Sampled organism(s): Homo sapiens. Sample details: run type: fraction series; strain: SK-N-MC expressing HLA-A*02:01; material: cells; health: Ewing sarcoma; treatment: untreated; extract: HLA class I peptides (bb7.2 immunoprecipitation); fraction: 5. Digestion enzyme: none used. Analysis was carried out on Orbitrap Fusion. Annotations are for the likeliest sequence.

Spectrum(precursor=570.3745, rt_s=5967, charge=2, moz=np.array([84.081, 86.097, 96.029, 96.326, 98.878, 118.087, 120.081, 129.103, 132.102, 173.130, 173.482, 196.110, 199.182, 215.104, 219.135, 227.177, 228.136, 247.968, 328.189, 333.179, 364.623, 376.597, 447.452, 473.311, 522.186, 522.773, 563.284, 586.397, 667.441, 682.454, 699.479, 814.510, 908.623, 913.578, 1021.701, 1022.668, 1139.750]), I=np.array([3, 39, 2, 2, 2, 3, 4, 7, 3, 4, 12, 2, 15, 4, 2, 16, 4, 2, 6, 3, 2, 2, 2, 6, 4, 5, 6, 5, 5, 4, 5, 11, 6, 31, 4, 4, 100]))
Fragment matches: 118.09 (y1), 473.31 (y4), 586.40 (y5), 699.48 (y6), 814.51 (y7), 913.58 (y8), 227.18 (b2), 667.44 (b6), 908.62 (b8), 1022.67 (b9), 215.10 (y2-NH3), 328.19 (y3-NH3), 682.45 (y6-NH3), 199.18 (a2), 1139.75 (precursor), 228.14 (LN internal), 84.08 (Imm-K-NH3), 86.10 (Imm-L/I)
Candidate sequences:
#1 ILVDLLKLNV: 0.99
Chemical formula: C54H98N12O14 | Mass error: +1.7 ppm | Bond coverage: 7 of 9 | Measured neutral mass: 1138.734 Da